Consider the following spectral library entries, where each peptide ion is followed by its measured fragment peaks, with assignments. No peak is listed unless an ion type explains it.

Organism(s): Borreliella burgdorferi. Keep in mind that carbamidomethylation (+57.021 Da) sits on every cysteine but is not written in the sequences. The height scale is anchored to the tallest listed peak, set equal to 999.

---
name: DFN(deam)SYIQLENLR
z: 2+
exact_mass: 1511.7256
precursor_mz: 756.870
mz: [120.08, 136.08, 175.12, 203.07, 223.11, 235.11, 242.15, 251.10, 263.10, 288.20, 348.12, 360.12, 366.13, 378.13, 385.22, 402.25, 447.15, 465.16, 531.29, 600.23, 610.22, 628.23, 644.37, 754.42, 772.43, 885.52, 1048.58, 1118.59, 1135.61, 1232.63, 1233.62, 1250.64]
i: [132, 154, 124, 67, 43, 678, 44, 37, 347, 49, 91, 34, 59, 196, 32, 164, 204, 127, 253, 48, 96, 48, 393, 128, 887, 999, 421, 33, 418, 45, 32, 374]
ion: ["Imm-F", "Imm-Y", "y_1", "int. N(deam)S", "int. SY-CO", "a_2", "int. IQ", "int. SY", "b_2", "y_2", "int. N(deam)SY-H2O", "b_3-H2O", "int. N(deam)SY", "b_3", "y_3-NH3", "y_3", "b_4-H2O", "b_4", "y_4", "a_5", "b_5-H2O", "b_5", "y_5", "y_6-H2O", "y_6", "y_7", "y_8", "y_9-NH3", "y_9", "y_10-H2O", "y_10-NH3", "y_10"]
Certainty: very high, 99%